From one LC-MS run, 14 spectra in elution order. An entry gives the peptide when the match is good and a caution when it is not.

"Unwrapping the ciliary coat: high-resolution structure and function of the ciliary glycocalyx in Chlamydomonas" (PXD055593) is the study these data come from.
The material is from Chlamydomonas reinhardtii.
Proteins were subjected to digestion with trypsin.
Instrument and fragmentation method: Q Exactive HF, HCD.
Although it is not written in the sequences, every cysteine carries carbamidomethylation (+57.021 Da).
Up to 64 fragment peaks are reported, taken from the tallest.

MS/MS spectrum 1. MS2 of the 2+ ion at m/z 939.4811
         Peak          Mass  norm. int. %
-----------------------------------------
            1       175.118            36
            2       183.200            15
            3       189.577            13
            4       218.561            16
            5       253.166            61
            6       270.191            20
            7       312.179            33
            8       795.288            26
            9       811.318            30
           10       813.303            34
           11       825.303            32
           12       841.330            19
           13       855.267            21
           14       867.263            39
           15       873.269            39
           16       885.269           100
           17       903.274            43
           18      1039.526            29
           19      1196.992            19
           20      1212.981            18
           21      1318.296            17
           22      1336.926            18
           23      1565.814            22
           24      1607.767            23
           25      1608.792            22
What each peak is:
m/z 175.118: y1 +R
m/z 312.179: y2 +H
m/z 1607.767: y16
m/z 270.191: b2 +LR
m/z 1039.526: b11
m/z 1565.814: b16
m/z 253.166: b2-NH3
Top hit: LRPSPGASGTDVVQAEHR as its M+1 isotope (toss-up, 60%) or something unlisted (toss-up, 40%)

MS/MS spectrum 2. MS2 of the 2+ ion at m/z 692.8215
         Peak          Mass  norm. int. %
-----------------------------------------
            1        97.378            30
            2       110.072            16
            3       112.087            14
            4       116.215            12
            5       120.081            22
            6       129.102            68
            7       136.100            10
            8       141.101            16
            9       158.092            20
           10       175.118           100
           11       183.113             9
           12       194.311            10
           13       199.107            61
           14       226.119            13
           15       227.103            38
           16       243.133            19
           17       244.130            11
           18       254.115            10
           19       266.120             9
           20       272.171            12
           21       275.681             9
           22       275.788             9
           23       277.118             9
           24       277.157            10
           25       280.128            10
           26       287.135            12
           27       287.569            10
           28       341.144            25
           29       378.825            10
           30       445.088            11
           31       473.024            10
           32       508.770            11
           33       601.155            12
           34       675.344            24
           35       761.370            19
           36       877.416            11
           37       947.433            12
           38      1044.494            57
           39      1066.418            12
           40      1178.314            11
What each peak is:
m/z 175.118: y1 +R
m/z 761.370: y6
m/z 947.433: y8 +AD
m/z 1044.494: y9 +P
m/z 227.103: b2 +PE
m/z 341.144: b3 +N
m/z 158.092: y1-NH3
m/z 199.107: a2
m/z 112.087: R-NH3 immonium
Top hit: PENPADQEESLR (very likely, 85%) or something unlisted (long shot, 15%)
Bond coverage: 5 of 11; Stretches of unproven order: P1-E2, A5-D6, Q7-L11

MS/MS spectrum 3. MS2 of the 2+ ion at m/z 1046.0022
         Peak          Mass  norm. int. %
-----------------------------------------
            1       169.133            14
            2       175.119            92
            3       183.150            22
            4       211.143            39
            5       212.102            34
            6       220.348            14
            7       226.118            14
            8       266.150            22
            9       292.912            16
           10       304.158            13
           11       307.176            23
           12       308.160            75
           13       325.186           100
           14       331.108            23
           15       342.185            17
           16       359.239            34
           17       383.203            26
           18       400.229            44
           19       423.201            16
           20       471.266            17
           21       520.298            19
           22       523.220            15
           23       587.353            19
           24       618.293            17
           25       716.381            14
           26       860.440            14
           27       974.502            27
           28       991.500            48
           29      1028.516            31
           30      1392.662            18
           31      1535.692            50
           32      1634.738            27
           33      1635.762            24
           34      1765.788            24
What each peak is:
m/z 175.119: y1 +R
m/z 400.229: y4 +PAG
m/z 471.266: y5 +A
m/z 991.500: y10
m/z 1535.692: y16
m/z 1765.788: y18 +MV
m/z 212.102: b2 +NP
m/z 325.186: b3 +I
m/z 383.203: y4-NH3
m/z 307.176: b3-H2O
m/z 308.160: b3-NH3
m/z 183.150: internal PI-CO
m/z 211.143: internal PI
m/z 226.118: internal PAG
m/z 342.185: internal PIM
Top hit: NPIMVSGGPMDSQGFTAPAGR as its M+1 isotope (very likely, 90%)
Bond coverage: 7 of 20; Stretches of unproven order: N1-P2, M4-V5, S6-D11, S12-T16, P18-G20

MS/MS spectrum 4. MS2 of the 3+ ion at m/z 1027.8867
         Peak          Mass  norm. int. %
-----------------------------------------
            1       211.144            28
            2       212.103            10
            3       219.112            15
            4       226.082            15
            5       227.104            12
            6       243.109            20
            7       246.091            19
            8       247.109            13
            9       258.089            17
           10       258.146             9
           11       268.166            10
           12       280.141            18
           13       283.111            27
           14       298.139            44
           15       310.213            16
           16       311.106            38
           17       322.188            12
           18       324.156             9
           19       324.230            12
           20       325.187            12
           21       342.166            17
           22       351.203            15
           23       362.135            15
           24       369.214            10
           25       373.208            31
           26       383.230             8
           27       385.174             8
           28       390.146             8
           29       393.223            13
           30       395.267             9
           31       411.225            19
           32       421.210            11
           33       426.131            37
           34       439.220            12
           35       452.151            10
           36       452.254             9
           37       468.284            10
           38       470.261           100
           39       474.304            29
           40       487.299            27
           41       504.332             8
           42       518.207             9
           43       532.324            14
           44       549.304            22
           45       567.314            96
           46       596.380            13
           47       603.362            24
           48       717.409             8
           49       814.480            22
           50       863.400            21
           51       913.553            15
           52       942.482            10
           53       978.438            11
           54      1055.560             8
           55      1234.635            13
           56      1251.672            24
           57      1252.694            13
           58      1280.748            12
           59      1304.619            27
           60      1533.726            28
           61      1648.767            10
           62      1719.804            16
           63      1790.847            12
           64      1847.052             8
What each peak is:
m/z 373.208: y3 +PEK
m/z 470.261: y4 +P
m/z 567.314: y5 +P
m/z 942.482: y8 +FNN
m/z 1055.560: y9 +L
m/z 1251.672: y11 +PV
m/z 1847.052: y17
m/z 390.146: b4
m/z 518.207: b5 +Q
m/z 258.146: y2-H2O
m/z 452.254: y4-H2O
m/z 549.304: y5-H2O
m/z 1234.635: y11-NH3
m/z 258.089: b3-H2O
m/z 268.166: internal PLG
m/z 280.141: internal AHA
m/z 310.213: internal PVL
m/z 322.188: internal LAH
m/z 324.156: internal PPE
m/z 324.230: internal PLL
m/z 325.187: internal NPL
m/z 369.214: internal PLGT
m/z 395.267: internal PLLA
m/z 421.210: internal PPPE
m/z 468.284: internal PLGTV
m/z 532.324: internal PLLAH
m/z 596.380: internal PLGTVK
m/z 603.362: internal PLLAHA
Top hit: GSMNQNPLLAHAPLGTVKPVLFNNPPPEK as its M+1 isotope (likely, 80%) or GSMNQN(+0.98)PLLAHAPLGTVKPVLFNNPPPEK (long shot, 10%)
A deamidated peptide is hard to tell from a heavier isotope of the unmodified one.

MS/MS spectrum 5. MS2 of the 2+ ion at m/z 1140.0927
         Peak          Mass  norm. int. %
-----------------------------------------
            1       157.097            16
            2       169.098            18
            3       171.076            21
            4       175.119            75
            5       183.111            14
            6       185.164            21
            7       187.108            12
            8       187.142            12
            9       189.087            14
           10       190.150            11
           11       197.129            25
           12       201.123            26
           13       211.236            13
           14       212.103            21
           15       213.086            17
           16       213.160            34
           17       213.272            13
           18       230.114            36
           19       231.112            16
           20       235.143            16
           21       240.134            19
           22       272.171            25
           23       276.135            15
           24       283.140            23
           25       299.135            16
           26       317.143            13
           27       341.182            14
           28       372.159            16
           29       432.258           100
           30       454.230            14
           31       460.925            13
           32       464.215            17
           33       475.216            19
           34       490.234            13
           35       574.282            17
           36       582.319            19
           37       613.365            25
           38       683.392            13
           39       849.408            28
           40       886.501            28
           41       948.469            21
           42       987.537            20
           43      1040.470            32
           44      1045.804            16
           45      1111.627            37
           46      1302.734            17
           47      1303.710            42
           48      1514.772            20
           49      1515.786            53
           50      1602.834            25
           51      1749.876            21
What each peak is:
m/z 175.119: y1 +R
m/z 432.258: y4 +GSL
m/z 849.408: y9
m/z 948.469: y10 +V
m/z 1514.772: y16
m/z 213.160: b2 +VL
m/z 1515.786: b15
m/z 185.164: a2
m/z 299.135: internal STQ-H2O
m/z 317.143: internal STQ
m/z 454.230: internal PDGAL
m/z 464.215: internal STQF
Top hit: VLSTQFSPDGALLVSASGDGSLR as its M+2 isotope (likely, 70%) or VLSTQ(+0.98)FSPDGALLVSASGDGSLR as its M+1 isotope (long shot, 5%) or something unlisted (long shot, 25%)
A deamidated peptide is hard to tell from a heavier isotope of the unmodified one.

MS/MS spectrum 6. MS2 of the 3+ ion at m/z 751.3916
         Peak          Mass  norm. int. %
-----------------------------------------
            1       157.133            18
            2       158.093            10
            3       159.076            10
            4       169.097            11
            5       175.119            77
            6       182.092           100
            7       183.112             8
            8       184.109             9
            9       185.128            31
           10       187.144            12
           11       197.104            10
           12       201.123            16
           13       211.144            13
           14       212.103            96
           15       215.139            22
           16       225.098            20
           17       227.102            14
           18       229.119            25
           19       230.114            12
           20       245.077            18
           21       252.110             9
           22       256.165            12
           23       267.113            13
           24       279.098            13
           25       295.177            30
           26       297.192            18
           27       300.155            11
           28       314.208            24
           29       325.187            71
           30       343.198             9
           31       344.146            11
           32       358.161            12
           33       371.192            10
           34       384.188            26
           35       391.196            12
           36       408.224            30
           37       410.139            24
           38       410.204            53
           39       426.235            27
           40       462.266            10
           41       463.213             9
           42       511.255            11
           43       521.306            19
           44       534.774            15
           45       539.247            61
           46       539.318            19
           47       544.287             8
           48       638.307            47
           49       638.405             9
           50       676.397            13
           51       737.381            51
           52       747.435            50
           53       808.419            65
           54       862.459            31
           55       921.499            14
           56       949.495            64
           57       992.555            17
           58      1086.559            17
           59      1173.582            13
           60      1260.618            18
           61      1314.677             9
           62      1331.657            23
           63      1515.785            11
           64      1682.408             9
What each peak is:
m/z 175.119: y1 +R
m/z 462.266: y4 +SSL
m/z 676.397: y6 +TL
m/z 747.435: y7 +A
m/z 862.459: y8 +D
m/z 949.495: y9 +S
m/z 1086.559: y10 +H
m/z 1173.582: y11 +S
m/z 1260.618: y12 +S
m/z 1331.657: y13 +A
m/z 1515.785: y15 +AL
m/z 410.204: b4
m/z 539.247: b5 +E
m/z 638.307: b6 +V
m/z 737.381: b7 +V
m/z 808.419: b8 +A
m/z 921.499: b9 +L
m/z 158.093: y1-NH3
m/z 534.774: y10-H2O^2
m/z 182.092: b2-H2O
m/z 295.177: b3-H2O
m/z 157.133: internal AL-CO
m/z 159.076: internal AS
m/z 183.112: internal LS-H2O
m/z 185.128: internal AL
m/z 187.144: internal TL-CO
m/z 197.104: internal SH-CO
m/z 201.123: internal LS
m/z 215.139: internal TL
m/z 225.098: internal SH
m/z 229.119: internal EV
m/z 256.165: internal ALA
m/z 343.198: internal ALAS
Top hit: QALD(-18.01)EVVALASSHSDATLSSLR (toss-up, 40%) or QALDE(-18.01)VVALASSHSDATLSSLR (toss-up, 40%) or something unlisted (long shot, 20%)
These differ only in where the modification sits.

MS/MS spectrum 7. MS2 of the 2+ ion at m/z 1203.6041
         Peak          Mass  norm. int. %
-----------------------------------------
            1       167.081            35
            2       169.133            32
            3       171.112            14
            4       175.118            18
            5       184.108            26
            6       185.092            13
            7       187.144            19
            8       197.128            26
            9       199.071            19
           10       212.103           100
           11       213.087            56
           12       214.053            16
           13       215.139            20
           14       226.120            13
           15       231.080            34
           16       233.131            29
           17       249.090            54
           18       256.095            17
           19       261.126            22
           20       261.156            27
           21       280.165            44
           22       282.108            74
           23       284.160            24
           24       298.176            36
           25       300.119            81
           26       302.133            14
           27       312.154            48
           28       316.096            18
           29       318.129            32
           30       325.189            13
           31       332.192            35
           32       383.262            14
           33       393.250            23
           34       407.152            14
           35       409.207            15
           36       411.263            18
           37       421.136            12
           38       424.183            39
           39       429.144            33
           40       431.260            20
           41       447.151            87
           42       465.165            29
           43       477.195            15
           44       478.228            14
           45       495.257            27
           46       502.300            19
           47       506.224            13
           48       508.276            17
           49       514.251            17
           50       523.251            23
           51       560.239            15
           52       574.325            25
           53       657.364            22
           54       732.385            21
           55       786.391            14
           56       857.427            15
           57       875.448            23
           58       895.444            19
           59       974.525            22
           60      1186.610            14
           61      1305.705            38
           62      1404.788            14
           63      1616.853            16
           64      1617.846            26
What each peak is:
m/z 261.156: y2 +NK
m/z 332.192: y3 +A
m/z 431.260: y4 +V
m/z 502.300: y5 +A
m/z 732.385: y7 +TE
m/z 895.444: y8 +Y
m/z 1305.705: y12
m/z 1616.853: y15 +PDV
m/z 318.129: b3 +DTT
m/z 465.165: b4 +M(+15.99)
m/z 199.071: b2-H2O
m/z 300.119: b3-H2O
m/z 447.151: b4-H2O
m/z 514.251: b5-CH4SO
m/z 560.239: b5-H2O
m/z 280.165: internal PVT-H2O
m/z 298.176: internal PVT
m/z 302.133: internal TEA
m/z 312.154: internal PDV
m/z 325.189: internal LPN
m/z 409.207: internal PDVP
m/z 411.263: internal PVTI
m/z 424.183: internal PNPD
m/z 508.276: internal PDVPV
m/z 523.251: internal PNPDV
m/z 574.325: internal PVTIY
m/z 1617.846: y15+i
Top hit: DTTM(+15.99)LPNPDVPVTIYTEAVANK as its M+1 isotope (very likely, 95%)
Bond coverage: 10 of 21; Stretches of unproven order: D1-T3, L5-N7, P8-V10, P11-I14, T16-E17, N21-K22

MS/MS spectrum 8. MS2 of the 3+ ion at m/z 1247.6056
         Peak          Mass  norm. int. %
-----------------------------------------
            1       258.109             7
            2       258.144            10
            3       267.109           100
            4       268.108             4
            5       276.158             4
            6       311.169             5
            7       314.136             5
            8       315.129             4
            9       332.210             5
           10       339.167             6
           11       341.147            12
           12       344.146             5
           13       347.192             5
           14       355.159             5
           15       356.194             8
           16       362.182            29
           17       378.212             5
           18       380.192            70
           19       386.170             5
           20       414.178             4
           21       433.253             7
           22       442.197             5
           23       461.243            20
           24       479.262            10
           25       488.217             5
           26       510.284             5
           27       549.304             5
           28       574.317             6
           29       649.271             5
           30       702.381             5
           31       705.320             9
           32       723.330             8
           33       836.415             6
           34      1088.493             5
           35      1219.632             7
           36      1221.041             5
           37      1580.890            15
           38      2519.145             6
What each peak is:
m/z 276.158: y2 +EK
m/z 347.192: y3 +A
m/z 461.243: y4 +N
m/z 574.317: y5 +I
m/z 702.381: y6 +Q
m/z 267.109: b2 +EH
m/z 380.192: b3 +L
m/z 479.262: b4 +V
m/z 723.330: b6 +ED
m/z 836.415: b7 +L
m/z 258.144: y2-H2O
m/z 362.182: b3-H2O
m/z 705.320: b6-H2O
m/z 258.109: internal EQ
m/z 315.129: internal NAE
m/z 341.147: internal PNE
m/z 344.146: internal VED
m/z 356.194: internal QIN
m/z 386.170: internal SSPN
m/z 414.178: internal EFH
m/z 488.217: internal PNEF
Top hit: EHLVEDLETGSSPNEFHAYTIALEQLN(+0.98)QINAEK (toss-up, 45%) or EHLVEDLETGSSPN(+0.98)EFHAYTIALEQLNQINAEK (long shot, 20%) or EHLVEDLETGSSPNEFHAYTIALEQLNQINAEK as its M+1 isotope (long shot, 15%) or EHLVEDLETGSSPNEFHAYTIALEQ(+0.98)LNQINAEK (long shot, 5%)
A deamidated peptide is hard to tell from a heavier isotope of the unmodified one.

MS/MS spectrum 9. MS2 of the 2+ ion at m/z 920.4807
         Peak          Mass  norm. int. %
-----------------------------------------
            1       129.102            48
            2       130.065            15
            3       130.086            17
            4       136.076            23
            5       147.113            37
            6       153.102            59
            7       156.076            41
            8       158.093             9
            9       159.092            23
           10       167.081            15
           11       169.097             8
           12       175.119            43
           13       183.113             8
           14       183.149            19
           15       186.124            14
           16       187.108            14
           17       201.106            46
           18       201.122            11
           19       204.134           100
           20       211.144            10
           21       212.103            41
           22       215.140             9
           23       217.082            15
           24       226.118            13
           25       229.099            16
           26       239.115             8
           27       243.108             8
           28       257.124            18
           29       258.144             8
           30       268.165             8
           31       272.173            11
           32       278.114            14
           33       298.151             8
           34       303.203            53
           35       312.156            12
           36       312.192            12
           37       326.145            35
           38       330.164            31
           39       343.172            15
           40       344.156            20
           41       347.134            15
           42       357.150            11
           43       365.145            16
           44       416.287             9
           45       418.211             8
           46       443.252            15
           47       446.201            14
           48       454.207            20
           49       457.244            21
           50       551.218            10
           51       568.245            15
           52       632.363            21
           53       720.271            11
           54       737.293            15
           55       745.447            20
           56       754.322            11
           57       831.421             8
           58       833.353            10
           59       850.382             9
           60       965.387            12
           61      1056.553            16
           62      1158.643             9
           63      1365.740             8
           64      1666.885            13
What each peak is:
m/z 147.113: y1 +K
m/z 204.134: y2 +G
m/z 303.203: y3 +V
m/z 416.287: y4 +I
m/z 632.363: y6 +SE
m/z 745.447: y7 +I
m/z 1158.643: y10 +NWI
m/z 229.099: b2 +PM
m/z 129.102: y1-H2O
m/z 130.086: y1-NH3
m/z 186.124: y2-H2O
m/z 187.108: y2-NH3
m/z 965.387: b8-NH3
m/z 201.106: a2
m/z 312.156: internal ISE-H2O
m/z 326.145: internal PNN
m/z 330.164: internal ISE
m/z 357.150: internal NNQ
m/z 443.252: internal IISE
m/z 454.207: internal PNNQ
m/z 568.245: internal PNNQN
m/z 754.322: internal PNNQNW
m/z 159.092: W immonium
Top hit: PMPNNQNWIISEIVGK (near certain, 98%)
Bond coverage: 8 of 15; Stretches of unproven order: P1-M2, P3-Q6, N7-I9, S11-E12

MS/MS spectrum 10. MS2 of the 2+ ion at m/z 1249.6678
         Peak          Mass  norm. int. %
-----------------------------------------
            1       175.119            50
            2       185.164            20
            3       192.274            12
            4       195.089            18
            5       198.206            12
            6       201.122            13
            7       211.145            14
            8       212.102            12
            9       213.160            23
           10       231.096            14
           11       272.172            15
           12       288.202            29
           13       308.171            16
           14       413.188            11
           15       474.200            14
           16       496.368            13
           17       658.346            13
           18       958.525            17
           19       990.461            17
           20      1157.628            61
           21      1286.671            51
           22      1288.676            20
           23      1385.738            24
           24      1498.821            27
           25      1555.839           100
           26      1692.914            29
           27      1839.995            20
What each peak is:
m/z 175.119: y1 +R
m/z 288.202: y2 +L
m/z 958.525: y9
m/z 1157.628: y12 +GAA
m/z 1286.671: y13 +E
m/z 1385.738: y14 +V
m/z 1498.821: y15 +L
m/z 1555.839: y16 +G
m/z 1692.914: y17 +H
m/z 213.160: b2 +VL
m/z 658.346: b6
m/z 185.164: a2
m/z 195.089: internal HG
m/z 231.096: internal TE
m/z 308.171: internal HGL
Top hit: VLTESQFHGLVEGAAAALTQGELR as its M+1 isotope (very likely, 90%)
Bond coverage: 11 of 23; Stretches of unproven order: V1-L2, T3-Q6, G13-A15, A16-E22

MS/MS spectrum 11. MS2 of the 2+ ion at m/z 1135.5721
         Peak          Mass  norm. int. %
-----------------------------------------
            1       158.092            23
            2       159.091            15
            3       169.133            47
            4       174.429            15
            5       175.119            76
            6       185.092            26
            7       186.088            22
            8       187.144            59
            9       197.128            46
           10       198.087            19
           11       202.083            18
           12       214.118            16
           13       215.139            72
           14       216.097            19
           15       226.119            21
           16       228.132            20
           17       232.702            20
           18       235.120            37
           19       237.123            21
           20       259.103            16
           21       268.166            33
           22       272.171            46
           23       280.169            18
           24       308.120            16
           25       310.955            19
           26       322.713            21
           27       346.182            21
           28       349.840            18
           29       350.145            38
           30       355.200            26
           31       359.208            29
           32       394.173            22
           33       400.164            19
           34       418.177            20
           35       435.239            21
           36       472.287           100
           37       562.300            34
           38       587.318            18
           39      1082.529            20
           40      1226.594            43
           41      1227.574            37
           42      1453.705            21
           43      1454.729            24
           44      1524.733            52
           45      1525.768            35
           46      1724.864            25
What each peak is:
m/z 175.119: y1 +R
m/z 272.171: y2 +P
m/z 359.208: y3 +S
m/z 472.287: y4 +I
m/z 587.318: y5 +D
m/z 1082.529: y9
m/z 1226.594: y11 +SG
m/z 1453.705: y13 +NL
m/z 1524.733: y14 +A
m/z 1724.864: y16 +SI
m/z 215.139: b2 +TL
m/z 346.182: b3 +M
m/z 158.092: y1-NH3
m/z 197.128: b2-H2O
m/z 187.144: a2
m/z 185.092: internal SP
m/z 186.088: internal AN
m/z 198.087: internal QS-H2O
m/z 202.083: internal SN
m/z 216.097: internal QS
m/z 228.132: internal NL
m/z 259.103: internal GSN
m/z 418.177: internal MAQS
Top hit: TLMAQSIANLSGSNFFDISPR as its M+1 isotope (very likely, 95%)
Bond coverage: 12 of 20; Stretches of unproven order: T1-L2, A4-Q5, S6-I7, N9-L10, S11-G12, S13-F16

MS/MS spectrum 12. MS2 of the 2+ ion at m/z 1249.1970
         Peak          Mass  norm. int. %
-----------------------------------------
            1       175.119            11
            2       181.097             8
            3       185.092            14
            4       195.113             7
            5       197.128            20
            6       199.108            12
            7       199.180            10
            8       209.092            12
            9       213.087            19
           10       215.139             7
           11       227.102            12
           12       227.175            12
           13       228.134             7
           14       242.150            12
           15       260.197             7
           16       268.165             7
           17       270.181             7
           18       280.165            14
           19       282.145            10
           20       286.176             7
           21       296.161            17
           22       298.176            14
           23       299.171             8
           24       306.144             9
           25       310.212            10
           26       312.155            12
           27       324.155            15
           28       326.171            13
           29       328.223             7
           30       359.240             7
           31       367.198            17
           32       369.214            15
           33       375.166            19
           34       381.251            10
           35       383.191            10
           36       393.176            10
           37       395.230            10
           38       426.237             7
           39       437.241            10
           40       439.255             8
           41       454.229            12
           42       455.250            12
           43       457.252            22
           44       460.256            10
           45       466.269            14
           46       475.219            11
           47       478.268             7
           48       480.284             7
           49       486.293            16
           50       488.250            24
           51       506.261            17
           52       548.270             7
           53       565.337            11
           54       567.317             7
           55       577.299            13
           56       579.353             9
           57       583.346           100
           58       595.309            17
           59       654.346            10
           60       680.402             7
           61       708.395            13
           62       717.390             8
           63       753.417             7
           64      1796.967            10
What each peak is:
m/z 260.197: y2 +LK
m/z 486.293: y4 +PE
m/z 583.346: y5 +P
m/z 227.102: b2 +EP
m/z 324.155: b3 +P
m/z 595.309: b6 +SLA
m/z 708.395: b7 +L
m/z 565.337: y5-H2O
m/z 209.092: b2-H2O
m/z 306.144: b3-H2O
m/z 393.176: b4-H2O
m/z 506.261: b5-H2O
m/z 577.299: b6-H2O
m/z 199.108: a2
m/z 296.161: a3
m/z 567.317: a6
m/z 680.402: a7
m/z 228.134: internal GAV
m/z 242.150: internal VAA
m/z 268.165: internal AVP
m/z 280.165: internal PSL-H2O
m/z 282.145: internal PPS
m/z 298.176: internal PSL
m/z 312.155: internal PDV
m/z 326.171: internal LPD
m/z 369.214: internal PSLA
m/z 383.191: internal PDVA
m/z 395.230: internal PPSL
m/z 437.241: internal PPEL
m/z 439.255: internal PDLL
m/z 454.229: internal PDVAA
m/z 466.269: internal PPSLA
m/z 579.353: internal PPSLAL
Top hit: EPPSLALPDVAAPDLLSGAVPPELK as its M+1 isotope (very likely, 90%)
Bond coverage: 7 of 24; Stretches of unproven order: E1-P2, S4-A6, P8-V20, P22-E23, L24-K25

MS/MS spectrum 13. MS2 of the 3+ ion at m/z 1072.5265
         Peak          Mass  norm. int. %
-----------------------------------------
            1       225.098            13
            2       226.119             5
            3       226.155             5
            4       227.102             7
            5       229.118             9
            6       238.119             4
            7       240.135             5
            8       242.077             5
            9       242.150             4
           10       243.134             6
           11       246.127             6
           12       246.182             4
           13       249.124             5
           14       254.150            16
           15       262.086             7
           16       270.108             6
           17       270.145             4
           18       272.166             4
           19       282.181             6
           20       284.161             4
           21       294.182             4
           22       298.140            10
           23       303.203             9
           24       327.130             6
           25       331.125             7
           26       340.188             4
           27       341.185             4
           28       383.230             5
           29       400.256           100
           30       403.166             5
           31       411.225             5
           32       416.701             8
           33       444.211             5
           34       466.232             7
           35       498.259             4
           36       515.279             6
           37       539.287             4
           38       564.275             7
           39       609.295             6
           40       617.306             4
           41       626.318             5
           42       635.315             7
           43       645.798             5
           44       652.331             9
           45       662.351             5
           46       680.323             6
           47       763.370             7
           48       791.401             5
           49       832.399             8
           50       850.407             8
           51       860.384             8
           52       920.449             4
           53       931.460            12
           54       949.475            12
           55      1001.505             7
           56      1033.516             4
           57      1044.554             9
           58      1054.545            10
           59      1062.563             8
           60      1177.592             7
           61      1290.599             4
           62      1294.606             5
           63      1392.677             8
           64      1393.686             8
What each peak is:
m/z 246.182: y2 +VK
m/z 303.203: y3 +G
m/z 400.256: y4 +P
m/z 515.279: y5 +D
m/z 662.351: y6 +F
m/z 791.401: y7 +E
m/z 920.449: y8 +E
m/z 1033.516: y9 +L
m/z 1294.606: y11 +TC
m/z 1393.686: y12 +V
m/z 225.098: b2 +HS
m/z 564.275: b5 +PEL
m/z 635.315: b6 +A
m/z 763.370: b7 +Q
m/z 850.407: b8 +S
m/z 949.475: b9 +V
m/z 1062.563: b10 +I
m/z 1177.592: b11 +D
m/z 1392.677: b14 +SGA
m/z 383.230: y4-NH3
m/z 498.259: y5-NH3
m/z 617.306: b6-H2O
m/z 832.399: b8-H2O
m/z 416.701: b8-H2O^2
m/z 931.460: b9-H2O
m/z 466.232: b9-H2O^2
m/z 1044.554: b10-H2O
m/z 227.102: internal PE
m/z 229.118: internal ID
m/z 242.150: internal GAL
m/z 243.134: internal EL
m/z 254.150: internal PGV
m/z 262.086: internal TC
m/z 270.108: internal DPG
m/z 331.125: internal DSGA
m/z 340.188: internal PEL
m/z 403.166: internal CLE
m/z 411.225: internal PELA
m/z 539.287: internal PELAQ
m/z 626.318: internal PELAQS
Top hit: HSPELAQSVIDSGALDSLVTCLEEFDPGVK as its M+2 isotope (near certain, 99%)
Bond coverage: 19 of 29; Stretches of unproven order: H1-S2, P3-L5, S12-A14, L15-L18, T20-C21, V29-K30

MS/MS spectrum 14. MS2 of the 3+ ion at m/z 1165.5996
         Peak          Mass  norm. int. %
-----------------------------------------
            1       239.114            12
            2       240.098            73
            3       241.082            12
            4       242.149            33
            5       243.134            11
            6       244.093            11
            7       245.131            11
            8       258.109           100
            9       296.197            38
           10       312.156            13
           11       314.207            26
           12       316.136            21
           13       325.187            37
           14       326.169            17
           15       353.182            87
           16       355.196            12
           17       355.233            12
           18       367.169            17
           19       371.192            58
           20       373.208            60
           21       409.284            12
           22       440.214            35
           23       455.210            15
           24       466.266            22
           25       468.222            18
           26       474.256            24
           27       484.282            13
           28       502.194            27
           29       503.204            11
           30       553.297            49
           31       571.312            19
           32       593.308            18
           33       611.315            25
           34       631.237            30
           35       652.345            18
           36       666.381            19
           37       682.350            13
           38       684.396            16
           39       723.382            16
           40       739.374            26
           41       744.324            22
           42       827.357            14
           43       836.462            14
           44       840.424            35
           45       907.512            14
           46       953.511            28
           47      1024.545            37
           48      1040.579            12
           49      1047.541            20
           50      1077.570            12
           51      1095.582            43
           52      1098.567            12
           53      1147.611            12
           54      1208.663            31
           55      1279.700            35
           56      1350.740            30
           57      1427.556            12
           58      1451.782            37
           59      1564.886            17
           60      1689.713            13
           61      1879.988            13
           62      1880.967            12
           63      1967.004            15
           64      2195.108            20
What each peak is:
m/z 373.208: y3 +PEK
m/z 474.256: y4 +T
m/z 611.315: y5 +H
m/z 682.350: y6 +A
m/z 739.374: y7 +G
m/z 840.424: y8 +T
m/z 953.511: y9 +L
m/z 1024.545: y10 +A
m/z 1095.582: y11 +A
m/z 1208.663: y12 +L
m/z 1279.700: y13 +A
m/z 1350.740: y14 +A
m/z 1451.782: y15 +T
m/z 1564.886: y16 +L
m/z 1879.988: y19 +GEE
m/z 1967.004: y20 +S
m/z 2195.108: y22 +PM
m/z 258.109: b2 +EQ
m/z 371.192: b3 +L
m/z 484.282: b4 +L
m/z 571.312: b5 +S
m/z 684.396: b6 +L
m/z 355.196: y3-H2O
m/z 593.308: y5-H2O
m/z 1077.570: y11-H2O
m/z 240.098: b2-H2O
m/z 241.082: b2-NH3
m/z 353.182: b3-H2O
m/z 466.266: b4-H2O
m/z 553.297: b5-H2O
m/z 666.381: b6-H2O
m/z 239.114: internal HT
m/z 242.149: internal QL
m/z 243.134: internal EL
m/z 296.197: internal LLS-H2O
m/z 314.207: internal LLS
m/z 316.136: internal PMS
m/z 355.233: internal QLL
m/z 502.194: internal PMSGE
m/z 631.237: internal PMSGEE
Top hit: EQLLSLLQSTGEPMSGEELTAALAALTGAHTPEK as its M+1 isotope (very likely, 95%)
Bond coverage: 22 of 33; Stretches of unproven order: E1-Q2, L7-E12, P13-M14, G16-E18, P32-K34